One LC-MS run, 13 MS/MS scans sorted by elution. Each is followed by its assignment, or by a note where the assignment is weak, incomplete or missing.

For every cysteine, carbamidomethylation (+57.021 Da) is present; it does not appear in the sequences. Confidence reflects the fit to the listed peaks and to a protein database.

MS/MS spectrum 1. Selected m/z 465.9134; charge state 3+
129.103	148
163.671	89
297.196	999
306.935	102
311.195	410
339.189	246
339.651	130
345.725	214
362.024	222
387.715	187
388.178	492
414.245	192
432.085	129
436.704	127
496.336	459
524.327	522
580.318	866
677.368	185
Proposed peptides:
1. RKPAAPPPS(+79.97)PAAR	90%
Calculated mass: 1394.7184 Da | Matched intensity: 67% | Bond coverage: 4 of 12 | Observed mass: 1394.718 Da | Residues whose order the peaks leave open: R1-A5, P8-S9, P10-R13
Fragment assignments:
311.195,b6 2+
339.189,y7-H3PO4 2+
339.651,y6 2+
387.715,y8-H3PO4 2+
388.178,y7 2+
414.245,y4
436.704,y8 2+
496.336,a5
524.327,b5
580.318,y6-H3PO4
677.368,y7-H3PO4

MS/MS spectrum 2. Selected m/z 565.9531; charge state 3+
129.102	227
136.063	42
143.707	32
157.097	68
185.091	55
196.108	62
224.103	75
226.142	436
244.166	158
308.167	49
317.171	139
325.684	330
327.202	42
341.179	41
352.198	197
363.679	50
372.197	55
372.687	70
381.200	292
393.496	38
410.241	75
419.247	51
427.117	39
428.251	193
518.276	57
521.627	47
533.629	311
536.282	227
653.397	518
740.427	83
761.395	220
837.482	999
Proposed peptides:
1. GS(+79.97)PKPSPQPSPKPSPK	80%
2. GSPKPS(+79.97)PQPSPKPSPK	20%
Observed mass: 1694.837 Da
Fragment assignments (best match):
129.102,y1-H2O
157.097,y3-H2O 2+
185.091,int. PS
224.103,b3-H3PO4
244.166,y2
317.171,b7-H3PO4 2+
327.202,y6 2+
352.198,b4-H3PO4
381.200,b8-H3PO4 2+
410.241,y4-H2O
419.247,y8 2+
428.251,y4
536.282,b6-H3PO4
653.397,y6
740.427,y7
761.395,b8-H3PO4
837.482,y8

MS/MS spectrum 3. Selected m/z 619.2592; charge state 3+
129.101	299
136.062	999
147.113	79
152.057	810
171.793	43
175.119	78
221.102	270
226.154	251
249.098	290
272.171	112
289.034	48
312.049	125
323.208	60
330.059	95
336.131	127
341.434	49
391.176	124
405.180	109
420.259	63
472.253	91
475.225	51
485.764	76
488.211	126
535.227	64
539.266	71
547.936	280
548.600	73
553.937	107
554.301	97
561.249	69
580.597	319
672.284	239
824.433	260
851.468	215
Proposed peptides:
1. (-17.03)-QHSAQHHPS(+79.97)ITS(+79.97)LNR	60%
2. (-17.03)-QHSAQHHPS(+79.97)IT(+79.97)SLNR	35%
Observed mass: 1854.756 Da
Fragment assignments (best match):
175.119,y1
221.102,a2
249.098,b2
336.131,b3
405.180,b7 2+
475.225,y8-H3PO4 2+
488.211,b9-H3PO4 2+
535.227,b5
672.284,b6

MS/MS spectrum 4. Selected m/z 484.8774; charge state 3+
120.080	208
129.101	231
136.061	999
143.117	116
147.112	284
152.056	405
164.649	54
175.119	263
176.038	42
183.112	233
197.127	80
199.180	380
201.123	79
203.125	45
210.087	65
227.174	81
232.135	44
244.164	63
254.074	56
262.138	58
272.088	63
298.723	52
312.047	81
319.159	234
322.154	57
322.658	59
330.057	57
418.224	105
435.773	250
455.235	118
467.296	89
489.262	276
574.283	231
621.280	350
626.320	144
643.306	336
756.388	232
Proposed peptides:
1. LDSS(+79.97)ACLHAVGDK	50%
2. LDS(+79.97)SACLHAVGDK	45%
Observed mass: 1451.610 Da
Fragment assignments (best match):
129.101,y1-H2O
147.112,y1
201.123,a2
262.138,y2
319.159,y3
418.224,y4
489.262,y5
621.280,y12-H3PO4 2+
626.320,y6

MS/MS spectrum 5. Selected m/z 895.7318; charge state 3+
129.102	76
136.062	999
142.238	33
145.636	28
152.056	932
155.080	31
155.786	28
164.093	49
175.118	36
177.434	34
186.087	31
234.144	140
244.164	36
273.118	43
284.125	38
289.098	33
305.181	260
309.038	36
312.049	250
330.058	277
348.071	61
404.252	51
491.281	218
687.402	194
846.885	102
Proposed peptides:
1. ATEETGQAQSGQANCQGLS(+79.97)PVSVASK	55%
2. anything else	45%
Observed mass: 2684.174 Da
Fragment assignments:
129.102,y1-H2O
155.080,b2-H2O
234.144,y2
273.118,int. QSG
284.125,b3-H2O
305.181,y3
404.252,y4
491.281,y5
687.402,y7

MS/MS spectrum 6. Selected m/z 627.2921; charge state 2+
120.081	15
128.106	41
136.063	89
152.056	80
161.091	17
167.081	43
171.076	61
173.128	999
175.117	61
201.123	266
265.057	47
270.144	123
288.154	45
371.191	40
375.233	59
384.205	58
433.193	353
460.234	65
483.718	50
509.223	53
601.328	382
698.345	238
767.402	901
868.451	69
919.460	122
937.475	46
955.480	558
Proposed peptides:
1. SISTPS(+79.97)PESLR	99%
Calculated mass: 1252.5700 Da | Matched intensity: 82% | Bond coverage: 6 of 10 | Observed mass: 1252.570 Da | Residues whose order the peaks leave open: S1-I2, P5-S6, P7-E8, S9-L10
Fragment assignments:
173.128,a2
175.117,y1
201.123,b2
265.057,int. PS(+79.97)
270.144,b3-H2O
288.154,b3
371.191,b4-H2O
375.233,y3
384.205,y7-H3PO4 2+
433.193,y7 2+
483.718,y8 2+
601.328,y5
767.402,y7-H3PO4
868.451,y8-H3PO4
955.480,y9-H3PO4

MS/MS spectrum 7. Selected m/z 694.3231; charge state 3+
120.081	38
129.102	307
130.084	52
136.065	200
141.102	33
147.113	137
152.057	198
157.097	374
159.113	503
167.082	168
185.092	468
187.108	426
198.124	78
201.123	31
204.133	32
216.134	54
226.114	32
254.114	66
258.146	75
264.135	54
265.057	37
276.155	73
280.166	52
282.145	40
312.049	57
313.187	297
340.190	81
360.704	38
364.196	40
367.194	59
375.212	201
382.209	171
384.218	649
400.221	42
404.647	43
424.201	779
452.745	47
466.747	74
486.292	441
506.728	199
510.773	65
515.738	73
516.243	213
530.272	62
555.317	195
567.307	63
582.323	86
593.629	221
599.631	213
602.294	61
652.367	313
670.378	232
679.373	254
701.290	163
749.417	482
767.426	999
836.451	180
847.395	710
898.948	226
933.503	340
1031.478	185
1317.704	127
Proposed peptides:
1. VSPSKS(+79.97)PSLSPSPPS(+79.97)PLEK	65%
2. VSPS(+79.97)KSPSLSPSPPS(+79.97)PLEK	20%
3. VSPSKSPS(+79.97)LSPSPPS(+79.97)PLEK	5%
Observed mass: 2079.947 Da
Fragment assignments (best match):
129.102,y1-H2O
130.084,y1-NH3
147.113,y1
157.097,int. SP-CO
159.113,a2
167.082,int. SP-H2O
185.092,int. SP
187.108,b2
198.124,int. SK-H2O
201.123,int. SL
216.134,int. SK
258.146,y2-H2O
264.135,int. PSP-H2O
265.057,int. S(+79.97)P
276.155,y2
282.145,int. PSP
313.187,int. PSK
375.212,y7-H3PO4 2+
400.221,int. SPSK
424.201,y7 2+
486.292,y4
510.773,y10-H3PO4 2+
516.243,y9 2+
555.317,y5-H3PO4
567.307,y11-H3PO4 2+
652.367,y6-H3PO4
701.290,int. PPS(+79.97)PLE
749.417,y7-H3PO4
836.451,y8-H3PO4
847.395,y7
898.948,y17-H3PO4 2+
933.503,y9-H3PO4
1031.478,y9
1317.704,y13-H3PO4

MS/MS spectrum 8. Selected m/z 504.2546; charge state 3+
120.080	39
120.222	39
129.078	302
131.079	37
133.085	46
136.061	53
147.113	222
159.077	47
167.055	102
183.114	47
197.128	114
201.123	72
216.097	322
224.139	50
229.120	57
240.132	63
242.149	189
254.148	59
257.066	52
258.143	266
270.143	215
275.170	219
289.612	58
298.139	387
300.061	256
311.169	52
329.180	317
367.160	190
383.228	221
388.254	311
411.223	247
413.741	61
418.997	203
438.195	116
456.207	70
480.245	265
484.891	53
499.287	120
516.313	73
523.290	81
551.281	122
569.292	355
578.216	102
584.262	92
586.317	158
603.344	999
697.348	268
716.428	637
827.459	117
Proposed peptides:
1. IDS(+79.97)LSAQLSQLQK	95%
2. IDSLS(+79.97)AQLSQLQK	5%
Calculated mass: 1509.7440 Da | Matched intensity: 66% | Bond coverage: 7 of 12 | Observed mass: 1509.742 Da | Residues whose order the peaks leave open: I1-D2, S3-Q7
Fragment assignments (best match):
147.113,y1
159.077,int. SA
201.123,a2
216.097,int. SQ
229.120,b2
242.149,int. QL
258.143,y2-NH3
275.170,y2
298.139,b3-H3PO4
311.169,int. QLS-H2O
329.180,int. QLS
388.254,y3
411.223,b4-H3PO4
413.741,y7-H2O 2+
499.287,y4-NH3
516.313,y4
569.292,b6-H3PO4
578.216,b5-H2O
586.317,y5-NH3
603.344,y5
697.348,b7-H3PO4
716.428,y6
827.459,y7-NH3

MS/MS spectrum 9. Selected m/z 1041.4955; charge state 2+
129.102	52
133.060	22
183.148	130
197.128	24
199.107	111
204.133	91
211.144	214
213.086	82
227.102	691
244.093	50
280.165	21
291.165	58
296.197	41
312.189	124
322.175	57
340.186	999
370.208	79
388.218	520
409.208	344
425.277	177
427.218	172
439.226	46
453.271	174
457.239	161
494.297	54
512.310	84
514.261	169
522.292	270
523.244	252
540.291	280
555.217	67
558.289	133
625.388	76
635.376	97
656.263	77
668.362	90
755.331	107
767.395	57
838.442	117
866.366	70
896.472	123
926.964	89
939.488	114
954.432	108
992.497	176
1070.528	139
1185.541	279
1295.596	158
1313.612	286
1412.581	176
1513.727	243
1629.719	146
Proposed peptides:
1. IPEISIQDMTAQVTS(+79.97)PSGK	99%
Calculated mass: 2080.9752 Da | Matched intensity: 65% | Bond coverage: 11 of 18 | Observed mass: 2080.976 Da | Residues whose order the peaks leave open: I1-P2, S5-D8, M9-T10, A11-Q12, G18-K19
Fragment assignments:
129.102,y1-H2O
183.148,a2
199.107,int. PE-CO
204.133,y2
211.144,b2
227.102,int. PE
244.093,int. QD
291.165,y3
312.189,a3
322.175,b3-H2O
340.186,b3
370.208,y4-H2O
388.218,y4
425.277,a4
427.218,int. PEIS
453.271,b4
457.239,y5-H3PO4
522.292,b5-H2O
555.217,y5
558.289,y6-H3PO4
635.376,b6-H2O
656.263,y6
668.362,int. PEISIQ
755.331,y7
866.366,y8-NH3
896.472,b8
954.432,y9
992.497,parent-H3PO4 2+
1412.581,y13-NH3
1629.719,y15

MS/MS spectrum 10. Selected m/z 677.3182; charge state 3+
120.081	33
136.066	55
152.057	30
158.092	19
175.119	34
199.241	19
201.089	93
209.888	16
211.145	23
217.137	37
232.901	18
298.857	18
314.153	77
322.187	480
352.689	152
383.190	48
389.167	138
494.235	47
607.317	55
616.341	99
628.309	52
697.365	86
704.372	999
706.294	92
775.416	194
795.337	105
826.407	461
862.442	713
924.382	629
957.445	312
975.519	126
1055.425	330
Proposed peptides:
1. S(+79.97)RADLTAEMISAPLGDFR	90%
2. SRADLT(+79.97)AEMISAPLGDFR	10%
Calculated mass: 2028.9340 Da | Matched intensity: 91% | Bond coverage: 10 of 17 | Observed mass: 2028.933 Da | Residues whose order the peaks leave open: S1-A7, G15-D16
Fragment assignments (best match):
120.081,Imm-F
158.092,y1-NH3
175.119,y1
211.145,int. PL
322.187,y2
352.689,y6 2+
383.190,int. PLGD
389.167,b7-H2O 2+
494.235,y4
607.317,y5
697.365,b7-H3PO4
704.372,y6
706.294,b6-H2O
775.416,y7
795.337,b7
826.407,b8-H3PO4
862.442,y8
924.382,b8
957.445,b9-H3PO4
975.519,y9
1055.425,b9

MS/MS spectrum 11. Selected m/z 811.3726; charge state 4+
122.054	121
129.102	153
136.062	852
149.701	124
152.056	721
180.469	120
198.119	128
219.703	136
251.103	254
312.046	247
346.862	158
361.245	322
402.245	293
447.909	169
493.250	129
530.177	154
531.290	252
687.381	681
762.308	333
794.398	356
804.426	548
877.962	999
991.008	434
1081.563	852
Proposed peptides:
1. RGS(+79.97)MNNELLS(+79.97)PEFGPVRDPLADGVEGLGR	60%
2. anything else	40%
Observed mass: 3241.461 Da
Fragment assignments:
402.245,y4
531.290,y5
687.381,y7
804.426,y16 2+
877.962,y17 2+
991.008,y19 2+

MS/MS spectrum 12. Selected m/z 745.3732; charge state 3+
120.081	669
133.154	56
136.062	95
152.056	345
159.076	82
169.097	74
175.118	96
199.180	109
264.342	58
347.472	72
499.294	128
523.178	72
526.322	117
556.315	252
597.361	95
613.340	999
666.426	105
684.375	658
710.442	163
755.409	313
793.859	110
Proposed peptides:
1. LLGLELALSSDAES(+79.97)AAGGPAGVR	40%
2. LLGLELALSS(+79.97)DAESAAGGPAGVR	25%
3. LLGLELALS(+79.97)SDAESAAGGPAGVR	25%
Observed mass: 2233.098 Da
Fragment assignments (best match):
169.097,int. PA
175.118,y1
199.180,a2
499.294,y5
526.322,b5
556.315,y6
613.340,y7
684.375,y8
710.442,b7
755.409,y9

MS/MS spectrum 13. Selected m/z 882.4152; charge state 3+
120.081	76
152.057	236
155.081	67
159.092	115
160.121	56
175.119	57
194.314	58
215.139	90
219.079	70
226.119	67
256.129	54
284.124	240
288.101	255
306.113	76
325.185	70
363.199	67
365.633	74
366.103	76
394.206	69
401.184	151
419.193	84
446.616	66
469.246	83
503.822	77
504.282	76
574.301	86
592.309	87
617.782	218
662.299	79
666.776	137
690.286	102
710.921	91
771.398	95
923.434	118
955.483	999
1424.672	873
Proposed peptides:
1. SMSLIPTS(+79.97)PQVPGEWPSPEELGAR	75%
2. SMSLIPT(+79.97)SPQVPGEWPSPEELGAR	15%
Observed mass: 2644.224 Da
Fragment assignments (best match):
155.081,int. PG
159.092,Imm-W
175.119,y1
219.079,b2
226.119,int. PQ
284.124,int. PGE
288.101,b3-H2O
306.113,b3
325.185,int. PQV
366.103,int. PTS(+79.97)
401.184,b4-H2O
419.193,b4
469.246,y9-H2O 2+
690.286,int. PTS(+79.97)PQV
771.398,y7
955.483,y9
1424.672,y13

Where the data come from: The sample derives from Homo sapiens. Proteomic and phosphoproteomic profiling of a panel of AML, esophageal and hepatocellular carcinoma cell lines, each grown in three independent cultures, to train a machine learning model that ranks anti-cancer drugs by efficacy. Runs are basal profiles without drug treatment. Sample conditions: material: cancer cell line. The proteins had been digested by trypsin. Acquisition instrument: Q Exactive Plus.